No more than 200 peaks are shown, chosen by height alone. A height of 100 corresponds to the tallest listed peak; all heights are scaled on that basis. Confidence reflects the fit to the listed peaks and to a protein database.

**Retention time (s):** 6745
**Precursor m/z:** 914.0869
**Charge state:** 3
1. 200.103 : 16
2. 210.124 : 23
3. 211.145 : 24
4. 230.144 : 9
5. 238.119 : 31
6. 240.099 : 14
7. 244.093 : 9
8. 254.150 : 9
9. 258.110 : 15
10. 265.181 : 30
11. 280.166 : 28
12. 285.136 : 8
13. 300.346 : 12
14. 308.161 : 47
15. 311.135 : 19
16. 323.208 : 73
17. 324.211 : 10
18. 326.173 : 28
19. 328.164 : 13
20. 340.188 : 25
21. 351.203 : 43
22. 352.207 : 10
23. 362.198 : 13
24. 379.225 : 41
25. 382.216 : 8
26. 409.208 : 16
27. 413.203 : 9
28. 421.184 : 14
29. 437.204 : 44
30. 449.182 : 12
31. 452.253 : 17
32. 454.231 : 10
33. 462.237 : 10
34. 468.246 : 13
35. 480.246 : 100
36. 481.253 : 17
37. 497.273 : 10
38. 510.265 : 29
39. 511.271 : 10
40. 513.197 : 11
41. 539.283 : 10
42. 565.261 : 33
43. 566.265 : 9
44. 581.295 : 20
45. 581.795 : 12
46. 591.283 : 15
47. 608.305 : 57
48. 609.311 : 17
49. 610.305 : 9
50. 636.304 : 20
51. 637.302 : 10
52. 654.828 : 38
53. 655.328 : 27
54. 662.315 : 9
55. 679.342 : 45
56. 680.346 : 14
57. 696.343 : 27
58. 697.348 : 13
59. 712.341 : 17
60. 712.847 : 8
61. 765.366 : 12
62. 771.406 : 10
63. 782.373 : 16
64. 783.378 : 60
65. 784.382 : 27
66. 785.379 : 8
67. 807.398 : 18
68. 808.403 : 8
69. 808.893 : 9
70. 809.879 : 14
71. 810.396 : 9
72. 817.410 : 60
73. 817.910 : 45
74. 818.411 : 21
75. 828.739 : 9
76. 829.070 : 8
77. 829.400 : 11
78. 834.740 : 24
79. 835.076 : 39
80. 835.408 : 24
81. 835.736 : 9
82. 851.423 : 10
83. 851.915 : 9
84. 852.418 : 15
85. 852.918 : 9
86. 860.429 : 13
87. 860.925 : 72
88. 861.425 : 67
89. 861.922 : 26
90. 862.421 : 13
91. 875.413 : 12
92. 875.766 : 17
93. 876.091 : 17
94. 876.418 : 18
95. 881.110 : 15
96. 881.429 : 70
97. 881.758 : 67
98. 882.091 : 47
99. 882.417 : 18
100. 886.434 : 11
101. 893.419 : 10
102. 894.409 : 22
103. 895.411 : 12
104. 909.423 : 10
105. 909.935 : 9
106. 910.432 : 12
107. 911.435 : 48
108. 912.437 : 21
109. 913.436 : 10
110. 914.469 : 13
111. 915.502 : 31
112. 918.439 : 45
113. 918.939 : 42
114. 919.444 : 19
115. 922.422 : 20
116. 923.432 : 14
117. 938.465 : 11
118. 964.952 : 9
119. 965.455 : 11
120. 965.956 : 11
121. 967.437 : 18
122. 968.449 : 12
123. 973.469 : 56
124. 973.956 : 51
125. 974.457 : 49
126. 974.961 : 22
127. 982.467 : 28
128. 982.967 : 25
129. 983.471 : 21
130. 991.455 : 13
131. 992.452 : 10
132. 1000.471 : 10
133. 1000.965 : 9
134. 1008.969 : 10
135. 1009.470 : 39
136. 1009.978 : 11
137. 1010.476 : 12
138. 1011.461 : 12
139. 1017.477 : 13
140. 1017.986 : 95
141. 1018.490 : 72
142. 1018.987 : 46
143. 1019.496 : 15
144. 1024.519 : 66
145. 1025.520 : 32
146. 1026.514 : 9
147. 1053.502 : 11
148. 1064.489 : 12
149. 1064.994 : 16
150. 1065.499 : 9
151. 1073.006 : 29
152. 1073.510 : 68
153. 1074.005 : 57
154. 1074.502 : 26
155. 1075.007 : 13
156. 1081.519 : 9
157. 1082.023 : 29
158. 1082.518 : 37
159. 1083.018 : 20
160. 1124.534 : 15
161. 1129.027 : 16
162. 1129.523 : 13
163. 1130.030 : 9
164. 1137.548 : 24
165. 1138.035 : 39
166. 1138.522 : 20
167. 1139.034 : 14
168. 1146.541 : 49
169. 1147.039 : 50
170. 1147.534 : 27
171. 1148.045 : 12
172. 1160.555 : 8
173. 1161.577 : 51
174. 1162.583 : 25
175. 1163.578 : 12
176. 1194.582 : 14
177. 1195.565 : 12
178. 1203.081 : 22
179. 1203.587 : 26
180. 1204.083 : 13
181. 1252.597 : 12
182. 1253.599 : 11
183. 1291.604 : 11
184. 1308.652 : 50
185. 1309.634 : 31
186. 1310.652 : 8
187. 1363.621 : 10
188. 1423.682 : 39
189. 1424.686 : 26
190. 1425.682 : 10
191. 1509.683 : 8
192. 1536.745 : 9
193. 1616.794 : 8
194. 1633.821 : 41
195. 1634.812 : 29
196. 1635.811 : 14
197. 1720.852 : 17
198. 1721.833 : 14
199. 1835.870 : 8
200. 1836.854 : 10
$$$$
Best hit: AS[+79.9663]PLEQAQDSPIDFHLQSWMNNK[+4.0251]
Match confidence: secure, 99%
Lower-ranked matches: none found
Modified residues: phosphorylation on S2 and a SILAC label on K23 | Elemental formula: C116H171[2H]4N32O41PS | Calculated monoisotopic mass: 2739.2302 Da | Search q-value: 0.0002 | Protein: Centrosomal protein of 192 kDa (CEP192, Q8TEP8) | Species: Homo sapiens | Neutral mass: 2739.239 Da | Residues the ladder does not order: A1-S2, N22-K23
Fragment annotation: 200.10 -> int QA, 211.15 -> int PL, 238.12 -> b3-H3PO4, 240.10 -> int EQ-H2O, 244.09 -> int QD, 258.11 -> int EQ, 265.18 -> y2, 285.14 -> int FH, 326.17 -> int PID, 328.16 -> int QAQ, 340.19 -> int PLE, 351.20 -> b4-H3PO4, 352.21 -> b4-H3PO4+i, 362.20 -> y3-NH3, 379.23 -> y3, 413.20 -> int DSPI, 421.18 -> a4, 449.18 -> b4, 468.25 -> int PLEQ, 480.25 -> b5-H3PO4, 481.25 -> b5-H3PO4+i, 510.27 -> y4, 511.27 -> y4+i, 539.28 -> int PLEQA, 581.30 -> y9(2+), 581.80 -> y9(2+)+i, 608.31 -> b6-H3PO4, 609.31 -> b6-H3PO4+i, 654.83 -> y10(2+), 655.33 -> y10(2+)+i, 679.34 -> b7-H3PO4, 680.35 -> b7-H3PO4+i, 696.34 -> y5, 697.35 -> y5+i, 712.34 -> y11(2+), 712.85 -> y11(2+)+i, 765.37 -> y6-H2O, 783.38 -> y6, 784.38 -> y6+i, 785.38 -> y6+2i, 807.40 -> b8-H3PO4, 808.40 -> b8-H3PO4+i, 808.89 -> y13-NH3(2+), 809.88 -> b15-H3PO4(2+), 817.41 -> y13(2+), 817.91 -> y13(2+)+i, 818.41 -> y13(2+)+2i, 834.74 -> y21(3+), 835.08 -> y21(3+)+i, 835.41 -> y21(3+)+2i, 835.74 -> y21(3+)+3i, 852.42 -> y14-NH3(2+), 852.92 -> y14-NH3(2+)+i, 860.93 -> y14(2+), 861.43 -> y14(2+)+i, 861.92 -> y14(2+)+2i, 862.42 -> y14(2+)+3i, 881.43 -> precursor-H3PO4(3+), 881.76 -> precursor-H3PO4(3+)+i, 882.09 -> precursor-H3PO4(3+)+2i, 893.42 -> y7-H2O, 894.41 -> y7-NH3, 895.41 -> y7-NH3+i, 911.44 -> y7, 912.44 -> y7+i, 913.44 -> y7+2i, 918.44 -> y15(2+), 918.94 -> y15(2+)+i, 919.44 -> y15(2+)+2i, 922.42 -> b9-H3PO4, 923.43 -> b9-H3PO4+i, 973.47 -> y16-H2O(2+), 982.47 -> y16(2+), 982.97 -> y16(2+)+i, 983.47 -> y16(2+)+2i, 1009.47 -> b10-H3PO4, 1010.48 -> b10-H3PO4+i, 1017.99 -> y17(2+), 1018.49 -> y17(2+)+i, 1018.99 -> y17(2+)+2i, 1019.50 -> y17(2+)+3i, 1024.52 -> y8, 1025.52 -> y8+i, 1026.51 -> y8+2i, 1073.01 -> y18-H2O(2+), 1073.51 -> y18-NH3(2+), 1074.01 -> y18-NH3(2+)+i, 1074.50 -> y18-NH3(2+)+2i, 1075.01 -> y18-NH3(2+)+3i, 1082.02 -> y18(2+), 1082.52 -> y18(2+)+i, 1083.02 -> y18(2+)+2i, 1138.04 -> y19-NH3(2+), 1146.54 -> y19(2+), 1147.04 -> y19(2+)+i, 1147.53 -> y19(2+)+2i, 1148.05 -> y19(2+)+3i, 1161.58 -> y9, 1162.58 -> y9+i, 1163.58 -> y9+2i, 1203.08 -> y20(2+), 1203.59 -> y20(2+)+i, 1204.08 -> y20(2+)+2i, 1308.65 -> y10, 1423.68 -> y11, 1424.69 -> y11+i, 1425.68 -> y11+2i, 1536.75 -> y12, 1616.79 -> y13-NH3, 1633.82 -> y13, 1634.81 -> y13+i, 1635.81 -> y13+2i, 1720.85 -> y14, 1835.87 -> y15

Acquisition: The sample under study is from Homo sapiens. Experimental condition: strain: Jurkat (CD22BBz CAR clone) co-incubated with NALM6; material: cells; time: 15 min co-incubation; extract: phosphopeptides (TiO2 and Fe-NTA enrichment); fraction: high pH fraction 11. Enzymatic digestion was performed using trypsin. Note that the data were acquired on Q Exactive HF-X with HCD fragmentation.